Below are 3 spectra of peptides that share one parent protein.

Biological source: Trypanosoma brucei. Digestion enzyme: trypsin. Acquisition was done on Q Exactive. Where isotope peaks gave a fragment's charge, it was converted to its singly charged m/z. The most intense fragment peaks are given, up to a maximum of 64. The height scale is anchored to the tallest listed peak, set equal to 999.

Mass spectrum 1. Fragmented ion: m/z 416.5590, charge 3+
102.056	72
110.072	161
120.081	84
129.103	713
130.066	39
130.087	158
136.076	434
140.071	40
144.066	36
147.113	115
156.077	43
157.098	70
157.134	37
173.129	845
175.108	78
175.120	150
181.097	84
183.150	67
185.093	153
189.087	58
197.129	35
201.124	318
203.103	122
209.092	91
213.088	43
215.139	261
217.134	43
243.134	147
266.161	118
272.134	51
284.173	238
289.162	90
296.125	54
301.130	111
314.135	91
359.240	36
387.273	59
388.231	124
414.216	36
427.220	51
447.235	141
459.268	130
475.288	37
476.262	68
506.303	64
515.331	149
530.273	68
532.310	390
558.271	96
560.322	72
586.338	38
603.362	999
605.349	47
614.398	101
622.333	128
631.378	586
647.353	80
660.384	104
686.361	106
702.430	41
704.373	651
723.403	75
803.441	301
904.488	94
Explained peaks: 147.113 -> y1 | 284.173 -> y2 | 447.235 -> y3 | 560.322 -> y4 | 647.353 -> y5 | 704.373 -> y6 | 803.441 -> y7 | 904.488 -> y8 | 243.134 -> b2 | 129.103 -> y1-H2O | 130.087 -> y1-NH3 | 266.161 -> y2-H2O | 686.361 -> y6-H2O | 427.220 -> b4-H2O | 215.139 -> a2 | 414.216 -> int(LYH) | 102.056 -> E immonium | 110.072 -> H immonium | 136.076 -> Y immonium
Hits:
1) IETTVGSLYHK, probability 99%

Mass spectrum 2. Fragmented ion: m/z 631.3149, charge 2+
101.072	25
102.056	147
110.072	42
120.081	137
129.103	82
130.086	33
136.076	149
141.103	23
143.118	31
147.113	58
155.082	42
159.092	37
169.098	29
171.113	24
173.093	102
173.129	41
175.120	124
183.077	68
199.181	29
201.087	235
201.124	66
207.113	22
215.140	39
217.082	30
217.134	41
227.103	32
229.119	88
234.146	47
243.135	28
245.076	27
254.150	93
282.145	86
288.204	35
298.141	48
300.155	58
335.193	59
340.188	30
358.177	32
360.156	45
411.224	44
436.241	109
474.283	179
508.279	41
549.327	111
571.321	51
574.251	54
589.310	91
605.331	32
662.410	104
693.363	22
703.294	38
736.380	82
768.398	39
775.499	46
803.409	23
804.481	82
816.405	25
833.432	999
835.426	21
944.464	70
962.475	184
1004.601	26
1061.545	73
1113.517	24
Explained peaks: 175.120 -> y1 | 288.204 -> y2 | 474.283 -> y3 | 589.310 -> y4 | 736.380 -> y5 | 833.432 -> y6 | 962.475 -> y7 | 1061.545 -> y8 | 201.087 -> b2 | 300.155 -> b3 | 816.405 -> y6-NH3 | 944.464 -> y7-H2O | 183.077 -> b2-H2O | 282.145 -> b3-H2O | 102.056 -> a1 | 173.093 -> a2 | 143.118 -> int(AV-CO) | 171.113 -> int(AV) | 201.124 -> int(VE-CO) | 227.103 -> int(EP) | 229.119 -> int(VE) | 360.156 -> int(PFD) | 120.081 -> F immonium | 159.092 -> W immonium
Hits:
1) EAVEPFDWLR, probability 99%

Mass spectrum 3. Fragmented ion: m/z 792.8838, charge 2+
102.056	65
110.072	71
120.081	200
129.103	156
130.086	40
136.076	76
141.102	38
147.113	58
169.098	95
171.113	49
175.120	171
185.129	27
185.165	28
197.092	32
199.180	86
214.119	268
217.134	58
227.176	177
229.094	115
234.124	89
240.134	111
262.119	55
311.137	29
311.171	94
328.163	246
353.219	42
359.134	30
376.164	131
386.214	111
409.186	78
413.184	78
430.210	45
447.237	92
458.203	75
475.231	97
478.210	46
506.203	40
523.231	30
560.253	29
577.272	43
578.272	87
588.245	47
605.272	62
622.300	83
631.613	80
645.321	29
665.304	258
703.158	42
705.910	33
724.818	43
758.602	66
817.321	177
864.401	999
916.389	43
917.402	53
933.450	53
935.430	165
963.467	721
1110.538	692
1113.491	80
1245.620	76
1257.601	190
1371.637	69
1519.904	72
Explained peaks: 175.120 -> y1 | 578.272 -> y5 | 665.304 -> y6 | 864.401 -> y8 | 963.467 -> y9 | 1110.538 -> y10 | 1257.601 -> y11 | 214.119 -> b2 | 328.163 -> b3 | 475.231 -> b4 | 622.300 -> b5 | 197.092 -> b2-NH3 | 311.137 -> b3-NH3 | 458.203 -> b4-NH3 | 605.272 -> b5-NH3 | 447.237 -> a4 | 171.113 -> int(VA) | 229.094 -> int(NN) | 234.124 -> int(NF-CO) | 262.119 -> int(NF) | 376.164 -> int(NNF) | 409.186 -> int(NFF) | 523.231 -> int(NNFF) | 120.081 -> F immonium
Hits:
1) VNNFFVAQSC(cam)TAAR, probability 99%

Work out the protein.
Eukaryotic translation initiation factor 3 subunit 7-like protein (Tb06.26G9.950, Q587A3).

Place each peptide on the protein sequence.
IETTVGSLYHK (26-36), EAVEPFDWLR (38-47), VNNFFVAQSCTAAR (282-295).

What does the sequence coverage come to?
35 of 506 residues; coverage 7%.